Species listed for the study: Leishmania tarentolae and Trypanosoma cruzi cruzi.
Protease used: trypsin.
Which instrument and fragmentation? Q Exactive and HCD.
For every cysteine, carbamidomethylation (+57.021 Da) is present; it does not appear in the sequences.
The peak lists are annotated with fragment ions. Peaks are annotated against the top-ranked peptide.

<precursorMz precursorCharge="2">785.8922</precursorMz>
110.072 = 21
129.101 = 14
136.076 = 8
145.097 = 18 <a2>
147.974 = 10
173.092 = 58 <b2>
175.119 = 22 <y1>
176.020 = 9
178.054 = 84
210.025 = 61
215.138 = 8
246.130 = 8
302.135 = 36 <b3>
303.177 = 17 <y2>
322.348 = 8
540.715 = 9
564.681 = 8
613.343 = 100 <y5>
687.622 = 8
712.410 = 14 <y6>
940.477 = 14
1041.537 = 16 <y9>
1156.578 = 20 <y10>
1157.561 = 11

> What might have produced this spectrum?
TAELDTNNVPNVQR
Estimated probability: 99%

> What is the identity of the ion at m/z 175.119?
Peak at m/z 175.119, assigned y1: the last residue (R), charge 1+.

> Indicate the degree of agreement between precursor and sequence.
Using the theoretical m/z of 785.8946, one obtains an error of -3.1 ppm.

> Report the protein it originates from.
Ig-like domain-containing protein (LtaPh_1704900, A0A640KEX7, Leishmania tarentolae), residues 1052 to 1065.

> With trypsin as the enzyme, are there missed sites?
No site was missed.